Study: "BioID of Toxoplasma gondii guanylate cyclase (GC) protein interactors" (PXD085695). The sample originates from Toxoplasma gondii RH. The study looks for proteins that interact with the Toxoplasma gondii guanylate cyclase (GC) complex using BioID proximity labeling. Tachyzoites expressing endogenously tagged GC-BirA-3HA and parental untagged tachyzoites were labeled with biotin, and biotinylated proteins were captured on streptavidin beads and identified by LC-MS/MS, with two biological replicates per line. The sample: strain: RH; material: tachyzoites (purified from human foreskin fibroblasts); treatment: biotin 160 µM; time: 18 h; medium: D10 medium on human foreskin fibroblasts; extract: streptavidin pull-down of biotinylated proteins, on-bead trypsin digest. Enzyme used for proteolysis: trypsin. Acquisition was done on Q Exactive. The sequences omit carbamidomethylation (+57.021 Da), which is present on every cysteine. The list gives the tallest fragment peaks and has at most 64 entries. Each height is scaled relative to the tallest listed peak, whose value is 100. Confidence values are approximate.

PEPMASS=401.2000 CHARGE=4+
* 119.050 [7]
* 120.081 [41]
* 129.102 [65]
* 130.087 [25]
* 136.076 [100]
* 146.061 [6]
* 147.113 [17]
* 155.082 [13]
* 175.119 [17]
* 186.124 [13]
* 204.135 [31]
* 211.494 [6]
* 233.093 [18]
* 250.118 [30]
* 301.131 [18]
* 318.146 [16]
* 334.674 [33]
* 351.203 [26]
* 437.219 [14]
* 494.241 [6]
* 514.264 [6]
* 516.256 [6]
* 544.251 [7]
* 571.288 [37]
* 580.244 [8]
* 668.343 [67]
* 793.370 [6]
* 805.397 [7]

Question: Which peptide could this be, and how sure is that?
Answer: INYDKYHPGYFGK
Match confidence: secure, 99%

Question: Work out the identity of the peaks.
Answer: 120.081 (imm(F)) | 129.102 (y1-H2O+) | 130.087 (y1-NH3+) | 136.076 (imm(Y)) | 147.113 (y1+) | 155.082 (int(PG)) | 186.124 (y2-H2O+) | 204.135 (y2+) | 301.131 (int(YH)) | 318.146 (int(PGY)) | 334.674 (y6++) | 351.203 (y3+) | 514.264 (y4+) | 516.256 (b8++) | 544.251 (int(DKYH)) | 571.288 (y5+) | 668.343 (y6+) | 805.397 (y7+)

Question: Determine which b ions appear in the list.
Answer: b8.

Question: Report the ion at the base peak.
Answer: For m/z 136.076, the assignment is imm(Y): the immonium ion of tyrosine.

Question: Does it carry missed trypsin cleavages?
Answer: 1, namely after K5.